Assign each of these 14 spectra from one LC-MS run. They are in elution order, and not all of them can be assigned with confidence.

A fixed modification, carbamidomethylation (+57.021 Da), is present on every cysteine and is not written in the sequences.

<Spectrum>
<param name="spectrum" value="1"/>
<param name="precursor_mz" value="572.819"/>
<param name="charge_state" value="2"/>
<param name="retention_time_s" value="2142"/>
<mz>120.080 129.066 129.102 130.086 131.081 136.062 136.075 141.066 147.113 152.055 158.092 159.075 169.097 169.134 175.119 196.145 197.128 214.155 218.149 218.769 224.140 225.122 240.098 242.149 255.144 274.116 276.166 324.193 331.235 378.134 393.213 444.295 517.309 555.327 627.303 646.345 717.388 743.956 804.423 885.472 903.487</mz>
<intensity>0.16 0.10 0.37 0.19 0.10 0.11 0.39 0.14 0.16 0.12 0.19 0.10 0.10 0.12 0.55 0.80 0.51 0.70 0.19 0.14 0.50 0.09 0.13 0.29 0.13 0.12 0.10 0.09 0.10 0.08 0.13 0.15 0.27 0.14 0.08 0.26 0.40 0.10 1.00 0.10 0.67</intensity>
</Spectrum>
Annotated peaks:
- y1 +R, 175.119
- y2 +T, 276.166
- y4 +QL, 517.309
- y5 +E, 646.345
- y6 +A, 717.388
- y7 +S, 804.423
- y8 +V, 903.487
- b2 +QL, 242.149
- y1-17, 158.092
- y8-18, 885.472
- b2-18, 224.140
- b2-17, 225.122
- b3-17, 324.193
- a2, 214.155
- internal-SA-28, 131.081
- internal-SA-18, 141.066
- internal-SA, 159.075
Matches:
1) QLVSAEQLTR	99%

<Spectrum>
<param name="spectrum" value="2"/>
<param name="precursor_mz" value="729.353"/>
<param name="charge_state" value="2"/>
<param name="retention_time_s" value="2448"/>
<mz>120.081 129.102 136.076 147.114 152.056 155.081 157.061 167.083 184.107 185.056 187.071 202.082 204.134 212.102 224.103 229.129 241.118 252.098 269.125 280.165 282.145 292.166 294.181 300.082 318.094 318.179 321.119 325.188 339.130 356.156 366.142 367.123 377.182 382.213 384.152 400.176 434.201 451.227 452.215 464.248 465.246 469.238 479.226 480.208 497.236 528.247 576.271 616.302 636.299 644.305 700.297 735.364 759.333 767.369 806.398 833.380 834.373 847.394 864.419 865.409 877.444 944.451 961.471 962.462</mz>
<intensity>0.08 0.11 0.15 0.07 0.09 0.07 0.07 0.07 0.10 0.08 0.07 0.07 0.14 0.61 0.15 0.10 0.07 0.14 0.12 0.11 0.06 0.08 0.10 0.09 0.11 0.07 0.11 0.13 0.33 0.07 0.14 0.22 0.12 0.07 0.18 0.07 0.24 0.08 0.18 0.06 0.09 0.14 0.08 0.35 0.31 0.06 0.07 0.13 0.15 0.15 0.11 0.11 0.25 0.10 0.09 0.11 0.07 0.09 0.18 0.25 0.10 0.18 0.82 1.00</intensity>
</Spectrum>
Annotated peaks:
- y1 +K, 147.114
- y2 +G, 204.134
- y3 +N, 318.179
- y4 +F, 465.246
- y7 +SSQ, 767.369
- y8 +P, 864.419
- y9 +P, 961.471
- b4, 384.152
- b5 +L, 497.236
- b9, 865.409
- y1-18, 129.102
- y9-17, 944.451
- b3-18, 252.098
- b4-18, 366.142
- b4-17, 367.123
- b5-18, 479.226
- b5-17, 480.208
- b6-18, 576.271
- b9-18, 847.394
- a4, 356.156
- a5, 469.238
- internal-GPN, 269.125
- internal-PPS, 282.145
- internal-PNL, 325.188
- internal-PPSSQF, 644.305
- F immonium, 120.081
Matches:
1) N(+0.98)GPNLPPSSQFNGK	90%
2) NGPN(+0.98)LPPSSQFNGK	10%

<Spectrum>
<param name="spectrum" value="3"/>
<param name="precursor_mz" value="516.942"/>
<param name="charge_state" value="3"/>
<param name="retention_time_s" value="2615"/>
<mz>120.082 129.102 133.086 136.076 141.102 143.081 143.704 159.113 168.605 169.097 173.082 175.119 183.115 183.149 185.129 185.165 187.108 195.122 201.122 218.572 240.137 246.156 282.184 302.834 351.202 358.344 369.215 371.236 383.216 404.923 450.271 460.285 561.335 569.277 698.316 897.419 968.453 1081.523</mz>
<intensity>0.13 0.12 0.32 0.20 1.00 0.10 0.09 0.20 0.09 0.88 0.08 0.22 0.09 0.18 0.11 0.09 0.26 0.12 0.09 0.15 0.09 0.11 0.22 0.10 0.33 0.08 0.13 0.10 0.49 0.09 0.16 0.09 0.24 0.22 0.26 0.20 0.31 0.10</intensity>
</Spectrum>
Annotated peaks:
- y1 +R, 175.119
- y2 +A, 246.156
- y3 +H, 383.216
- y5 +AD, 569.277
- y6 +E, 698.316
- y8 +AQ, 897.419
- y9 +A, 968.453
- y10 +I, 1081.523
- b2 +(+26.02)-AA, 169.097
- b3 +I, 282.184
- b4 +S, 369.215
- b4-18, 351.202
- b5-18, 450.271
- a2, 141.102
- internal-AA, 143.081
- internal-SV-28, 159.113
- internal-IS-18, 183.115
- internal-AI, 185.129
- internal-SV, 187.108
- internal-IS, 201.122
Matches:
1) (+26.02)-AAISVIAAQEADHAR	85%
2) something else	15%

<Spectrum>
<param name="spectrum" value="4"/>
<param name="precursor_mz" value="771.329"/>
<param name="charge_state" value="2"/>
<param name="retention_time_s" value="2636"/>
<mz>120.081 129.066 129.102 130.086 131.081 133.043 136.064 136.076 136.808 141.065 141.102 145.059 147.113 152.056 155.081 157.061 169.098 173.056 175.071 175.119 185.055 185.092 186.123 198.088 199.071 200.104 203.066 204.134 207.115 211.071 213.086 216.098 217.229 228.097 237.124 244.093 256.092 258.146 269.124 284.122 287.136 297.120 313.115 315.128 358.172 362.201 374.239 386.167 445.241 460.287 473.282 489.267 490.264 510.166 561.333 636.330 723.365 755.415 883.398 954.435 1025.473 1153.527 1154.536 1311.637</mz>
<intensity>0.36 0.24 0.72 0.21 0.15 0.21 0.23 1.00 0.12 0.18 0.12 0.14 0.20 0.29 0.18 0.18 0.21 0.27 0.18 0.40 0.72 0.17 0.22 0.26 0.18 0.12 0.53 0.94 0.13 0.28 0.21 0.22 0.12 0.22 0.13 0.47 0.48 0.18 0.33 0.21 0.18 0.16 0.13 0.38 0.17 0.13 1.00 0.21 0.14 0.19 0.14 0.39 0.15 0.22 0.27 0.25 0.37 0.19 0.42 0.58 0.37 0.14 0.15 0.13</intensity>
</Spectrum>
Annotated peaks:
- y1 +K, 147.113
- y2 +G, 204.134
- y4 +GI, 374.239
- y5 +D, 489.267
- y6 +F, 636.330
- y7 +S, 723.365
- y8 +C, 883.398
- y9 +A, 954.435
- y10 +A, 1025.473
- y12 +GA, 1153.527
- b2 +N(+0.98)S, 203.066
- y1-18, 129.102
- y1-17, 130.086
- y2-18, 186.123
- b2-18, 185.055
- b3-18, 256.092
- a2, 175.071
- internal-GAA, 200.104
- internal-AN(+0.98)G, 244.093
- internal-AN(+0.98)GA, 315.128
- internal-CSFD, 510.166
- F immonium, 120.081
- C(cam) immonium, 133.043
- y12 13C, 1154.536
Matches:
1) N(+0.98)SAN(+0.98)GAAACSFDGIGK	98%

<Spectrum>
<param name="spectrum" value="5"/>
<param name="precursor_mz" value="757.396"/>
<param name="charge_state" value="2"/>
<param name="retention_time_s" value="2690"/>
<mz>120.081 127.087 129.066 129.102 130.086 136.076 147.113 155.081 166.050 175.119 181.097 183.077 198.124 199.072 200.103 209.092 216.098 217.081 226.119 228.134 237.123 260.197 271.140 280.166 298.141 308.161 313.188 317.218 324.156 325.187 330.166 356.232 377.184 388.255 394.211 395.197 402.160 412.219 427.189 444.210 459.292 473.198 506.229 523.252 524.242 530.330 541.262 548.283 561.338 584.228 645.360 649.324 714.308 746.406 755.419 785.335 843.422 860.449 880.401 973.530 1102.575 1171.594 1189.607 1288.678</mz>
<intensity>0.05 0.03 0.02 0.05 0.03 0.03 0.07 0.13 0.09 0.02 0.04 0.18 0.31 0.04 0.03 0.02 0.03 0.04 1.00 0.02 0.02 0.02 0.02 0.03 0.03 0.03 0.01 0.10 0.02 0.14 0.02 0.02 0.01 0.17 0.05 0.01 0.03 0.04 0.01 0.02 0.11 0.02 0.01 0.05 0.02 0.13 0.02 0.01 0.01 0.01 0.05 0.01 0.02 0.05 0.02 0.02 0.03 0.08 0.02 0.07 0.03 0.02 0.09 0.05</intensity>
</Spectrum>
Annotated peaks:
- y1 +K, 147.113
- y2 +L, 260.197
- y3 +G, 317.218
- y4 +A, 388.255
- y5 +A, 459.292
- y6 +A, 530.330
- y7 +D, 645.360
- y8 +T, 746.406
- y9 +N, 860.449
- y10 +L, 973.530
- y11 +E, 1102.575
- y12 +S, 1189.607
- y13 +V, 1288.678
- b2 +(+26.02)-AQ, 226.119
- b3 +V, 325.187
- b4 +S, 412.219
- b5 +E, 541.262
- y1-18, 129.102
- y1-17, 130.086
- y9-17, 843.422
- y12-18, 1171.594
- b2-17, 209.092
- b3-17, 308.161
- b4-18, 394.211
- b4-17, 395.197
- b5-18, 523.252
- a2, 198.124
- internal-AG, 129.066
- internal-SE-18, 199.072
- internal-AAG, 200.103
- internal-NT, 216.098
- internal-SE, 217.081
- internal-QV, 228.134
- internal-AAAG, 271.140
- internal-AAGL, 313.188
- internal-SEL, 330.166
- internal-NTDA, 402.160
- internal-QVSE, 444.210
Matches:
1) (+26.02)-AQVSELNTDAAAGLK	80%
2) something else	20%

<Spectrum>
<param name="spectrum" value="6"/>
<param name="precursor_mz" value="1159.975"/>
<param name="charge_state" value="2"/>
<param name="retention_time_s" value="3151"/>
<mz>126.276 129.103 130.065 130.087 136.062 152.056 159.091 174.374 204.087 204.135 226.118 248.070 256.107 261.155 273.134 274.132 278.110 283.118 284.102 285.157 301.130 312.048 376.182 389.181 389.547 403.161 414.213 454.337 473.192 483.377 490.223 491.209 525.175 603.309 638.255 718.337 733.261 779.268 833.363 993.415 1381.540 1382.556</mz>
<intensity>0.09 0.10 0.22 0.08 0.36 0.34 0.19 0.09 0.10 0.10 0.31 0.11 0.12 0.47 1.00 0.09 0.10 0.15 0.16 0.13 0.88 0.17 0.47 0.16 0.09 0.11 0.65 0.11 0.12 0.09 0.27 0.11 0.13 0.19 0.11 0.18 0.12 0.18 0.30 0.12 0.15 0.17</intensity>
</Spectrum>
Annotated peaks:
- y2 +GK, 204.135
- y3 +G, 261.155
- y4 +N(+0.98), 376.182
- y5 +N, 490.223
- y6 +I, 603.309
- y7 +D, 718.337
- y8 +N(+0.98), 833.363
- b2 +NW, 301.130
- b3 +I, 414.213
- y1-18, 129.103
- y1-17, 130.087
- b2-18, 283.118
- b2-17, 284.102
- a2, 273.134
- internal-PQ, 226.118
- internal-CS, 248.070
- internal-YPQ, 389.181
- internal-CSNY, 525.175
- internal-PQYCN(+0.98)D, 779.268
- W immonium, 159.091
Matches:
1) NWICSNYPQYCN(+0.98)DINN(+0.98)GGK	95%

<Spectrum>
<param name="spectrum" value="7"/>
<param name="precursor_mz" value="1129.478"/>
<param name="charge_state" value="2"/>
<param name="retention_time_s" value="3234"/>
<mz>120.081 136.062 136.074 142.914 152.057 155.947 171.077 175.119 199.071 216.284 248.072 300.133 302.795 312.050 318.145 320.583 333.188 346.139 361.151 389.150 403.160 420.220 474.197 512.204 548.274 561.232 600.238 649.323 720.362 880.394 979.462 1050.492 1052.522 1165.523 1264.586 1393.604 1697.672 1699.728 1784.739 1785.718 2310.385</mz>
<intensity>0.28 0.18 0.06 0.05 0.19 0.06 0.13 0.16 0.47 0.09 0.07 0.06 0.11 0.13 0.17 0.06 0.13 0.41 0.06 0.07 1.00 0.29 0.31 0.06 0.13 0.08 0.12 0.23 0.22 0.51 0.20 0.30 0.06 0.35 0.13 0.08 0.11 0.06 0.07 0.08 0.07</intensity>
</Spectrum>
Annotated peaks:
- y1 +R, 175.119
- y3 +GT, 333.188
- y4 +S, 420.220
- y5 +Q, 548.274
- y6 +T, 649.323
- y7 +A, 720.362
- y8 +C, 880.394
- y9 +V, 979.462
- y10 +A, 1050.492
- y11 +D, 1165.523
- y12 +V, 1264.586
- y17, 1784.739
- b2 +(+26.02)-DG, 199.071
- b3 +F, 346.139
- b4 +G, 403.160
- b5 +A, 474.197
- b6 +S, 561.232
- b7-18, 600.238
- a2, 171.077
- a3, 318.145
- internal-CEV, 389.150
- F immonium, 120.081
Matches:
1) (+26.02)-DGFGASGSCEVDAVCATQSGTR	90%

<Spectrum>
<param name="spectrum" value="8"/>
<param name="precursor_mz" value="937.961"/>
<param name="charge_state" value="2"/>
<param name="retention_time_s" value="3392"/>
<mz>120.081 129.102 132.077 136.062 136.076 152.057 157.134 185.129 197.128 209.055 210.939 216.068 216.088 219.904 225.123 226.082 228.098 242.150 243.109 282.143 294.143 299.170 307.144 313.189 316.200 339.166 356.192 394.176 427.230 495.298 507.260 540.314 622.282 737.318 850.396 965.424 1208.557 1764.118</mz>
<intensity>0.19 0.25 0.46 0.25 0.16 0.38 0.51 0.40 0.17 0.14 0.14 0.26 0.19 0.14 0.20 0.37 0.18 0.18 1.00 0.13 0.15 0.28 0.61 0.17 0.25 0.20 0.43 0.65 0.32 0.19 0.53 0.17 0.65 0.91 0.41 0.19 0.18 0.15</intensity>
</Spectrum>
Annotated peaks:
- y2 +CK, 307.144
- y3 +S, 394.176
- y4 +L, 507.260
- y5 +D, 622.282
- y6 +N(+0.98), 737.318
- y7 +L, 850.396
- y8 +D, 965.424
- b2 +AL, 185.129
- b3 +N, 299.170
- b4 +Q, 427.230
- b5 +L, 540.314
- y1-18, 129.102
- b3-17, 282.143
- a2, 157.134
- internal-QL, 242.150
- internal-NQ, 243.109
- internal-LNQ, 356.192
Matches:
1) ALNQLQIEDLN(+0.98)DLSCK	99%

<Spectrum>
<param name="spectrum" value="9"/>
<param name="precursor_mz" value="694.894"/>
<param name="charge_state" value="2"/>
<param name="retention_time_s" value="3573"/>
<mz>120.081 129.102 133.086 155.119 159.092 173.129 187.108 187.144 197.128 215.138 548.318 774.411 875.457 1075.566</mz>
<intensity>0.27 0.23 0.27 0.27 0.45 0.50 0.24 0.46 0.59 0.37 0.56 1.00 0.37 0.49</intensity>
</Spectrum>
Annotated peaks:
- y4, 548.318
- y6 +PE, 774.411
- y7 +T, 875.457
- y9 +SL, 1075.566
- b2 +IT, 215.138
- b2-18, 197.128
- a2, 187.144
- internal-VS, 187.108
Matches:
1) ITVSLTPELRPY	90%

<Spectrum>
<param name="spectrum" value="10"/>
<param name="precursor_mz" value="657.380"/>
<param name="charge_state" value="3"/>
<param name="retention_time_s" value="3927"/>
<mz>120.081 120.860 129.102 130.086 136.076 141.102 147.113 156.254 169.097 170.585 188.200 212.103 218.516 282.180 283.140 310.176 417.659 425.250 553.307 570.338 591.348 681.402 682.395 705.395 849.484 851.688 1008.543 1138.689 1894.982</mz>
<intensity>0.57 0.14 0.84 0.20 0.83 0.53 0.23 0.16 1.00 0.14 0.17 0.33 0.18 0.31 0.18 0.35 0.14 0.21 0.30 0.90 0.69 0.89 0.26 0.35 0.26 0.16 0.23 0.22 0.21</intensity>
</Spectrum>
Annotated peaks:
- y1 +K, 147.113
- y2 +Y, 310.176
- y5 +PAL, 591.348
- y6 +N, 705.395
- y9 +GFV, 1008.543
- b3 +(+26.02)-RLE, 425.250
- b5 +AG, 553.307
- b6 +K, 681.402
- b8 +PA, 849.484
- y1-18, 129.102
- y1-17, 130.086
- internal-PA-28, 141.102
- internal-PA, 169.097
- internal-NP, 212.103
- internal-PAL, 282.180
- internal-NPA, 283.140
- F immonium, 120.081
- Y immonium, 136.076
Matches:
1) (+26.02)-RLEAGKPALGFVNPALYK	80%
2) something else	20%

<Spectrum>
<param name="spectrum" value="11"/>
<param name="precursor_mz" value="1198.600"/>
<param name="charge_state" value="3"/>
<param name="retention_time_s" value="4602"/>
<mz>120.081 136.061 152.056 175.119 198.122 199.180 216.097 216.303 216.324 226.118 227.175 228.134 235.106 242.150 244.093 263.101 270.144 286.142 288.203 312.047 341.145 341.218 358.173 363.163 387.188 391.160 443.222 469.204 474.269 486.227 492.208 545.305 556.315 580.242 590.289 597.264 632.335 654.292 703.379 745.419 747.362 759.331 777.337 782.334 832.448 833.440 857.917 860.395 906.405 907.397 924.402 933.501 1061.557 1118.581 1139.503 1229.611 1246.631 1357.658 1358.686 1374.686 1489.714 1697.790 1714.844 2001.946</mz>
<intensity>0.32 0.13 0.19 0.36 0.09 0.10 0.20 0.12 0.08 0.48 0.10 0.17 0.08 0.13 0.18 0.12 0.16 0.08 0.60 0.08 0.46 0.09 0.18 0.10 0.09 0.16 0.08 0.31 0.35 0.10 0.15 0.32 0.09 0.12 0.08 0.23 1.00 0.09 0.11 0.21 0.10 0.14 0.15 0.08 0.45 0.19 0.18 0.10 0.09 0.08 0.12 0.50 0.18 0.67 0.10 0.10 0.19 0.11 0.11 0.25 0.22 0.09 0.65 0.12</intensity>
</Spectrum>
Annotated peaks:
- y1 +R, 175.119
- y2 +I, 288.203
- y4 +GE, 474.269
- y5 +A, 545.305
- y6 +S, 632.335
- y7 +I, 745.419
- y8 +S, 832.448
- y9 +T, 933.501
- y10 +Q, 1061.557
- y11 +G, 1118.581
- y12 +Q, 1246.631
- y13 +Q, 1374.686
- y14 +D, 1489.714
- y16 +PQ, 1714.844
- y16^2+, 857.917
- y19 +SSL, 2001.946
- b2 +FD, 263.101
- b3 +Q, 391.160
- b4 +T, 492.208
- b7 +N(+0.98)GI, 777.337
- b8 +F, 924.402
- b10 +SQ, 1139.503
- y12-17, 1229.611
- y13-17, 1357.658
- y16-17, 1697.790
- b7-18, 759.331
- b8-18, 906.405
- b8-17, 907.397
- a2, 235.106
- a3, 363.163
- internal-PQ-28, 198.122
- internal-LI-28, 199.180
- internal-SQ, 216.097
- internal-PQ, 226.118
- internal-LI, 227.175
- internal-QV, 228.134
- internal-QL, 242.150
- internal-DQ, 244.093
- internal-N(+0.98)GI, 286.142
- internal-PQD, 341.145
- internal-VQL, 341.218
- internal-TN(+0.98)GI, 387.188
- internal-SQVQ, 443.222
- internal-PQDQ, 469.204
- internal-PQDQQ, 597.264
- F immonium, 120.081
Matches:
1) FDQTN(+0.98)GIFSQVQLISSLPQDQQGQTSISAGEIR	90%

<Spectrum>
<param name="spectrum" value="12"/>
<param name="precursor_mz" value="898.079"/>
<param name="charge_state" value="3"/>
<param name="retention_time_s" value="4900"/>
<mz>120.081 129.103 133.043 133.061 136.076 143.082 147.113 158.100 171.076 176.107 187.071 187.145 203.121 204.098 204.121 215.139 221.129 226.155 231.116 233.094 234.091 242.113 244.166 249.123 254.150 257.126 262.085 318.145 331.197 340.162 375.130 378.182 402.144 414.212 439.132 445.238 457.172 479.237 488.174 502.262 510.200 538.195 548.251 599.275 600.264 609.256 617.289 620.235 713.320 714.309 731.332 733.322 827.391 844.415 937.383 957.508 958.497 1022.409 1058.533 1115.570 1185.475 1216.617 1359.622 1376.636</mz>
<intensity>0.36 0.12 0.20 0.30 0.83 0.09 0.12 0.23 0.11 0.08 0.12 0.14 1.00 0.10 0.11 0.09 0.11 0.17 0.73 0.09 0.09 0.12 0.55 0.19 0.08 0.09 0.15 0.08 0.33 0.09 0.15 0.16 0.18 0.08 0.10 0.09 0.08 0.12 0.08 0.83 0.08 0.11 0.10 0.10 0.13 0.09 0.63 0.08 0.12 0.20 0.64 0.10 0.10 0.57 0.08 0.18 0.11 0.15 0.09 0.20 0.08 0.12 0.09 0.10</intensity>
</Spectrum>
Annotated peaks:
- y1 +K, 147.113
- y2 +P, 244.166
- y3 +S, 331.197
- y4 +N, 445.238
- y5 +G, 502.262
- y6 +N(+0.98), 617.289
- y7 +N, 731.332
- y8 +L, 844.415
- y9 +L, 957.508
- y11 +GT, 1115.570
- y12 +T, 1216.617
- y13 +C, 1376.636
- b2 +MV, 231.116
- b3 +F, 378.182
- b4 +T, 479.237
- y1-18, 129.103
- y2-18, 226.155
- y6-18, 599.275
- y6-17, 600.264
- y7-18, 713.320
- y7-17, 714.309
- y8-17, 827.391
- y13-17, 1359.622
- b5-18, 548.251
- a2, 203.121
- internal-AD, 187.071
- internal-TL-28, 187.145
- internal-TL, 215.139
- internal-FT-28, 221.129
- internal-CT-28, 234.091
- internal-FT, 249.123
- internal-CT, 262.085
- F immonium, 120.081
- C(cam) immonium, 133.043
- Y immonium, 136.076
Matches:
1) MVFTSSADGGSYICTGTLLNN(+0.98)GNSPK	98%

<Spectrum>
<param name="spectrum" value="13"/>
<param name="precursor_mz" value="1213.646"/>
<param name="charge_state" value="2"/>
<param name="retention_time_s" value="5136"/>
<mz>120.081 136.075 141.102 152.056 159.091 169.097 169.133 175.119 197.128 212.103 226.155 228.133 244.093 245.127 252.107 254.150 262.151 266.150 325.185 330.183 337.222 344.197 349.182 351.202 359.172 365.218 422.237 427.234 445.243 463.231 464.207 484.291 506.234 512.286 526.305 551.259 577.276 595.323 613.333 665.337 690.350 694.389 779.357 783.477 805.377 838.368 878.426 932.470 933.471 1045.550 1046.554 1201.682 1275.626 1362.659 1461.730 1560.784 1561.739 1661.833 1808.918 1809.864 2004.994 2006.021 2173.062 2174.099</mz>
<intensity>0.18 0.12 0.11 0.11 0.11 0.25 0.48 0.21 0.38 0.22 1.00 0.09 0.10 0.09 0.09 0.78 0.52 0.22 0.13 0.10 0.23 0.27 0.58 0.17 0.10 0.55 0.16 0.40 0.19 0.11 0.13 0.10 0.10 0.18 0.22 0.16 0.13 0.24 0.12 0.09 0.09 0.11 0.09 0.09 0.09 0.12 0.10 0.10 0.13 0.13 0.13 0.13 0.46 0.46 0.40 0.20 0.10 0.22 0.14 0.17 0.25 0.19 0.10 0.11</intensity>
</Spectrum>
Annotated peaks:
- y1 +R, 175.119
- y2 +S, 262.151
- y3 +S, 349.182
- y4 +D, 464.207
- y7 +STW, 838.368
- y11, 1275.626
- y12 +S, 1362.659
- y13 +V, 1461.730
- y14 +V, 1560.784
- y15 +T, 1661.833
- y16 +F, 1808.918
- b2 +(+26.02)-NL, 254.150
- b3 +P, 351.202
- b4 +A, 422.237
- y2-17, 245.127
- a2, 226.155
- internal-PA-28, 141.102
- internal-PA, 169.097
- internal-PV-28, 169.133
- internal-PV, 197.128
- internal-VQ, 228.133
- internal-PAP, 266.150
- internal-PVQ, 325.185
- internal-PVF, 344.197
- internal-PAPV, 365.218
- internal-PVFT, 445.243
- internal-PAPVF, 512.286
- internal-PAPVFT, 613.333
- F immonium, 120.081
- W immonium, 159.091
Matches:
1) (+26.02)-NLPAPVFTVVSPVQLSTWDSSR	85%
2) something else	15%

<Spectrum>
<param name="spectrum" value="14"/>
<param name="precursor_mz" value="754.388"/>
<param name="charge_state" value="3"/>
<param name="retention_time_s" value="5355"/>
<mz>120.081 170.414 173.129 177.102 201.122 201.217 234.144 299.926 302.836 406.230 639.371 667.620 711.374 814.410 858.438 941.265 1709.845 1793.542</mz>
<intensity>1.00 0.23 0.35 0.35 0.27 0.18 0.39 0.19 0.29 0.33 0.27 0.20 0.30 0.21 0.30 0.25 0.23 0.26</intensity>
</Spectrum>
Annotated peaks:
- y2 +SK, 234.144
- y4 +TA, 406.230
- y7 +SAF, 711.374
- y8 +F, 858.438
- a2, 177.102
- internal-LS-28, 173.129
- internal-LS, 201.122
- internal-PLLSLD, 639.371
- F immonium, 120.081
Matches:
1) GFGAN(+0.98)GFPLLSLDIFSAFTASK	60%
2) something else	40%

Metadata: Proteins were proteolysed with trypsin. Data acquired on Q Exactive HF.